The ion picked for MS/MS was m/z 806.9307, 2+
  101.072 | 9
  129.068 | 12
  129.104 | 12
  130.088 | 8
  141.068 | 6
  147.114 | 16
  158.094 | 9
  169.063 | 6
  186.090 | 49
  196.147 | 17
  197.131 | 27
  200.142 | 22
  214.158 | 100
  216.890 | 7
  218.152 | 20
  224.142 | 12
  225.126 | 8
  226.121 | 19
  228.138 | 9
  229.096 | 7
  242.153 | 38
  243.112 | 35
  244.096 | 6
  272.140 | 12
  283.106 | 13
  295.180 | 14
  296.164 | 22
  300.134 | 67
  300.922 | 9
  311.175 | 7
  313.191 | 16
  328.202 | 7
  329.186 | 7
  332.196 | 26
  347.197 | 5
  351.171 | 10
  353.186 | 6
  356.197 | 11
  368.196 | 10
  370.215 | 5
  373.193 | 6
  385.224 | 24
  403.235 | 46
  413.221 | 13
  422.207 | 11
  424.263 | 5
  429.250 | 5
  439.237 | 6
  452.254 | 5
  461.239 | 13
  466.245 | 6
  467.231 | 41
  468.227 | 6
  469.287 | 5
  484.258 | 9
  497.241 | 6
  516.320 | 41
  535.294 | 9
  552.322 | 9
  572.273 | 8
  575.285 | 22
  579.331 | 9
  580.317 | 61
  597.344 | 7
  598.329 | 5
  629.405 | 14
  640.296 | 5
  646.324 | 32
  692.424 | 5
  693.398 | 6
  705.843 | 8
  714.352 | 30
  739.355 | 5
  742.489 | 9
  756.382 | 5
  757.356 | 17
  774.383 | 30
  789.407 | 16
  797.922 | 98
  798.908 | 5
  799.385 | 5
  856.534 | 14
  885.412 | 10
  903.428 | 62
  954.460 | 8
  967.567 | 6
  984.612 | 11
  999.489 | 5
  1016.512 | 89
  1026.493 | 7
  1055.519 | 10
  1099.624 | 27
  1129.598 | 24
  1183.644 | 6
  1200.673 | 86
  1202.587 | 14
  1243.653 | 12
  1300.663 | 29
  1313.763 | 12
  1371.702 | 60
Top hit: QIAGNILEQANNEAK
Conf.: high, 99%
Molecular formula: C67H113N21O25
Precursor mass error: +15.6 ppm
Bonds covered: 13 of 14
Order not shown by the fragments: Q1-I2
Labelled peaks:
101.072 → a1
129.068 → internal AG
129.104 → y1-H2O
130.088 → y1-NH3
147.114 → y1
200.142 → y2-H2O
214.158 → a2
218.152 → y2
224.142 → b2-H2O
225.126 → b2-NH3
228.138 → internal NI
229.096 → internal NN
242.153 → b2
243.112 → internal AGN
244.096 → internal NE
295.180 → b3-H2O
296.164 → b3-NH3
313.191 → b3
329.186 → y3-H2O
347.197 → y3
353.186 → b4-NH3
356.197 → internal IAGN
370.215 → b4
461.239 → y4
466.245 → b5-H2O
467.231 → b5-NH3
484.258 → b5
575.285 → y5
579.331 → b6-H2O
580.317 → b6-NH3
597.344 → b6
646.324 → y6
693.398 → b7-NH3
757.356 → y7-NH3
774.383 → y7
797.922 → precursor-H2O^2
885.412 → y8-H2O
903.428 → y8
999.489 → y9-NH3
1016.512 → y9
1129.598 → y10
1243.653 → y11
1300.663 → y12
1371.702 → y13
Likely co-fragmented peptide: ANNITDQNLIIAGQK (2+), giving b2 186.090, b3 300.134, y3 332.196, y4 403.235, b4 413.221, y5 516.320, y6 629.405, y7 742.489, y8 856.534, y10 1099.624, y11 1200.673, y12 1313.763

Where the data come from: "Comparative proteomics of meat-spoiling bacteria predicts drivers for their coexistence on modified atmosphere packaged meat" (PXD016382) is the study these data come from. Enzymatic digestion was performed using trypsin. MS2 spectra: HCD, acquired on Q Exactive HF-X.